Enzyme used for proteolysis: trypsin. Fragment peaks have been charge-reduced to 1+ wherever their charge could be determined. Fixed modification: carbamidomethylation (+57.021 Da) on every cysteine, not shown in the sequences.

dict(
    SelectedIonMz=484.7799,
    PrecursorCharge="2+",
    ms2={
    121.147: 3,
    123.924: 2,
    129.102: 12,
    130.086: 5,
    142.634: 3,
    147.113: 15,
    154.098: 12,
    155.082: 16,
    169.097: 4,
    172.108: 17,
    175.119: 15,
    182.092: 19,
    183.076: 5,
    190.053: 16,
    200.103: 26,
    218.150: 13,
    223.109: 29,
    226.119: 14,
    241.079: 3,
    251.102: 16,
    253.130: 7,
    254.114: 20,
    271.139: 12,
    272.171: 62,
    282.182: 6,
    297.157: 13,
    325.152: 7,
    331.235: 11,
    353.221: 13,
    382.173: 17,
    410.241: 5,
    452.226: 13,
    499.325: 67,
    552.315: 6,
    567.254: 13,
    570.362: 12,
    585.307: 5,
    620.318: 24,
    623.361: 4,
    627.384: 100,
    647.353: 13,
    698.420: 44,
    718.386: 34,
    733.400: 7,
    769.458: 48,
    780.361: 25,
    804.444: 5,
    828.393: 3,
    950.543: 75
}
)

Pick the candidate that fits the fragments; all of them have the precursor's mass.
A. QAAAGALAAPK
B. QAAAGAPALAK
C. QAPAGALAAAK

The answer is QAAAGAPALAK, option B. b and y ion matches: 8 for A, 10 for B and 5 for C.

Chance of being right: 99%
Ion assignments:
147.11	y1 +K
218.15	y2 +A
331.24	y3 +L
499.33	y5 +PA
570.36	y6 +A
627.38	y7 +G
698.42	y8 +A
769.46	y9 +A
200.10	b2 +QA
271.14	b3 +A
129.10	y1-H2O
130.09	y1-NH3
182.09	b2-H2O
183.08	b2-NH3
253.13	b3-H2O
254.11	b3-NH3
325.15	b4-NH3
382.17	b5-NH3
452.23	b6-H2O
620.32	b8-H2O
733.40	b9-H2O
804.44	b10-H2O
172.11	a2
169.10	int AP
226.12	int GAP
282.18	int PAL
297.16	int AGAP
353.22	int APAL